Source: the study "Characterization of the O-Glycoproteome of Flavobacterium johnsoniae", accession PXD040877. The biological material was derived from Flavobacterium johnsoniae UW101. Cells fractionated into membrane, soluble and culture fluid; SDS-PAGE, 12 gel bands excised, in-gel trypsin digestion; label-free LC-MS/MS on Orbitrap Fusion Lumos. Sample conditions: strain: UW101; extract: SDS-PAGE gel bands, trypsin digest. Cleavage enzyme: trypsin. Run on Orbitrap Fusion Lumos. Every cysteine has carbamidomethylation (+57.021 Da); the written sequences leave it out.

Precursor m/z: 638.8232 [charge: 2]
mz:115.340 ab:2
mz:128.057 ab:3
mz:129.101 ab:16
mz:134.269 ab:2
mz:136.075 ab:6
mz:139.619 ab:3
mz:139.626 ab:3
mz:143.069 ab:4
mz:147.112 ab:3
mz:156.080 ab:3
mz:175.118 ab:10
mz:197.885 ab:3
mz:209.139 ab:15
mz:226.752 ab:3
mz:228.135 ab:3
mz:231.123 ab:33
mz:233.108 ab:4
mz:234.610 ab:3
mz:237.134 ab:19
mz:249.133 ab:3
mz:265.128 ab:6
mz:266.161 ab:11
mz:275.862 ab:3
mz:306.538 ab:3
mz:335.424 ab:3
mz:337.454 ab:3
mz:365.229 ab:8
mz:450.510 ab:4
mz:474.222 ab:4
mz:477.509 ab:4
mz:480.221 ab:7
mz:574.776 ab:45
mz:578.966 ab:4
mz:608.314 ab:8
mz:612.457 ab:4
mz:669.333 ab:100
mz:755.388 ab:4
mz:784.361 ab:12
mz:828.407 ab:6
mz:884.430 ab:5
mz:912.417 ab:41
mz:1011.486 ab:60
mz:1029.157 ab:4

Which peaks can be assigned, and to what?
136.08 → imm Y
175.12 → y1
209.14 → int HV-CO
228.14 → int VQ
237.13 → int HV
249.13 → b2-NH3
266.16 → b2
365.23 → b3
480.22 → int HVQD
574.78 → y9++
608.31 → b5
669.33 → y5
784.36 → y6
912.42 → y7
1011.49 → y8

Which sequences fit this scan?
KHVQDPYSFR, 0.99